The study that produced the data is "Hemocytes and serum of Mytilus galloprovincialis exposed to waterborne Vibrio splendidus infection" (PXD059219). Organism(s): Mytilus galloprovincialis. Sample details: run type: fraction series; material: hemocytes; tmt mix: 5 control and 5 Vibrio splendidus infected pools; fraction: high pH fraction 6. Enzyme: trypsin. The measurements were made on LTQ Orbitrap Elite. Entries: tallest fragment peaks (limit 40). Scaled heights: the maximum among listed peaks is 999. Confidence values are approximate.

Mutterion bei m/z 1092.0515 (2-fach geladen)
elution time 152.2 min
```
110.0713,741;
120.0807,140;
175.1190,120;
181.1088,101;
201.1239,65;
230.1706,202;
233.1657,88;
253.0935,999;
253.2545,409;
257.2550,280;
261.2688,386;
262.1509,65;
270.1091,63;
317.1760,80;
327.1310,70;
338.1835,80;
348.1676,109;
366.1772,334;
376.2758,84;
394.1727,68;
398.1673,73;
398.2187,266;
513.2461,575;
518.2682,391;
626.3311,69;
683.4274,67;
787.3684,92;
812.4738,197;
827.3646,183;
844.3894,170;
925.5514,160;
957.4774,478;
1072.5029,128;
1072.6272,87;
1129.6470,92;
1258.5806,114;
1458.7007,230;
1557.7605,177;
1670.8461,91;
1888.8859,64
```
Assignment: FIHDIVSLWDIGPGDQQSR
ID confidence: confident
Modifications: none | Explained intensity: 70% | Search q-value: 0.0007 | Protein match: VWFA domain-containing protein (MGAL_10B019110, A0A8B6EJR9) | Species: Mytilus galloprovincialis | Order not fixed by the main ion series: F1-H3, S7-L8, P13-D15
Annotation:
```
110.0713,741 H immonium;
120.0807,140 F immonium;
175.1190,120 y1;
181.1088,101 n/a;
201.1239,65 internal SL;
230.1706,202 n/a;
233.1657,88 a2;
253.0935,999 internal HD;
253.2545,409 n/a;
257.2550,280 n/a;
261.2688,386 n/a;
262.1509,65 y2;
270.1091,63 internal PGD;
317.1760,80 n/a;
327.1310,70 internal GPGD;
338.1835,80 n/a;
348.1676,109 n/a;
366.1772,334 internal IHD;
376.2758,84 n/a;
394.1727,68 n/a;
398.1673,73 internal PGDQ;
398.2187,266 b3;
513.2461,575 b4;
518.2682,391 y4;
626.3311,69 b5;
683.4274,67 n/a;
787.3684,92 y7;
812.4738,197 n/a;
827.3646,183 y8-NH3;
844.3894,170 y8;
925.5514,160 n/a;
957.4774,478 y9;
1072.5029,128 y10;
1072.6272,87 n/a;
1129.6470,92 n/a;
1258.5806,114 y11;
1458.7007,230 y13;
1557.7605,177 y14;
1670.8461,91 y15;
1888.8859,64 n/a
```